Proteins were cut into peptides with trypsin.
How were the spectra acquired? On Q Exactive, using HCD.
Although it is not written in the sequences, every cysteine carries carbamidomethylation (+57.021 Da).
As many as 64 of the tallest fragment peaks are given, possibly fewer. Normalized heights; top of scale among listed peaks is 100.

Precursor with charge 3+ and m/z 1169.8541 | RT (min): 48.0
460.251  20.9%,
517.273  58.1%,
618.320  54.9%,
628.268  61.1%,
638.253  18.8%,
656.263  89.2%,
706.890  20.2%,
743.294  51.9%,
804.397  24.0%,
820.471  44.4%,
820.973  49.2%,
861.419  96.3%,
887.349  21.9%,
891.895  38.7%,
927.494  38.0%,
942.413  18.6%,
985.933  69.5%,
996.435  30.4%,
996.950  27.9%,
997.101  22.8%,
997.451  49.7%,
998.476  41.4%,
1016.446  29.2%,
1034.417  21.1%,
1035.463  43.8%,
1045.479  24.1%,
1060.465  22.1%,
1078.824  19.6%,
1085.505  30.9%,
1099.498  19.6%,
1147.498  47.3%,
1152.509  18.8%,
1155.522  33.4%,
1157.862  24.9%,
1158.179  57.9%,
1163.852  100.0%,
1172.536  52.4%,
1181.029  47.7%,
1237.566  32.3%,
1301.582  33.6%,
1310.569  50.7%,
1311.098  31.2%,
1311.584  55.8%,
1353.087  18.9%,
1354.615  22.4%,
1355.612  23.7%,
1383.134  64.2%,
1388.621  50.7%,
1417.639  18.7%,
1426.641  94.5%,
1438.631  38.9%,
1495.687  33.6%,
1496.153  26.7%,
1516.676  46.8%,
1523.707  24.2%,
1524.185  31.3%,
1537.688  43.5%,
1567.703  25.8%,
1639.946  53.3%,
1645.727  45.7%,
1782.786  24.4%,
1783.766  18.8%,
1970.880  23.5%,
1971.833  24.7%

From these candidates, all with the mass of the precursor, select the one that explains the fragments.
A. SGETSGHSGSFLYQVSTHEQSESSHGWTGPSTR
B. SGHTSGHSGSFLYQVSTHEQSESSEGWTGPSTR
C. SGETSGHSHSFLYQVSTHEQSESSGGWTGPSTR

A, i.e. SGETSGHSGSFLYQVSTHEQSESSHGWTGPSTR. Matched b and y ions stand at 37 for A, 8 for B and 11 for C.

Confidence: 99%
What each peak is: {"y4": 460.251, "y5": 517.273, "y6": 618.320, "a7": 628.268, "b7-H2O": 638.253, "b7": 656.263, "b8": 743.294, "y7": 804.397, "y8": 861.419, "b10": 887.349, "y16(2+)": 891.895, "y17(2+)": 942.413, "y18(2+)": 985.933, "b19(2+)": 996.435, "y9": 998.476, "b11": 1034.417, "y19(2+)": 1035.463, "b20(2+)": 1060.465, "y30(3+)": 1078.824, "y10": 1085.505, "y20(2+)": 1099.498, "b12": 1147.498, "y11-NH3": 1155.522, "precursor-H2O(3+)": 1163.852, "y11": 1172.536, "y21(2+)": 1181.029, "y22(2+)": 1237.566, "y12": 1301.582, "b13": 1310.569, "y23(2+)": 1311.098, "y24(2+)": 1354.615, "y25(2+)": 1383.134, "y13": 1388.621, "y26-H2O(2+)": 1417.639, "y26(2+)": 1426.641, "b14": 1438.631, "b28(2+)": 1496.153, "y14": 1516.676, "y28(2+)": 1523.707, "b15": 1537.688, "y15": 1645.727, "y16": 1782.786, "y18": 1970.880}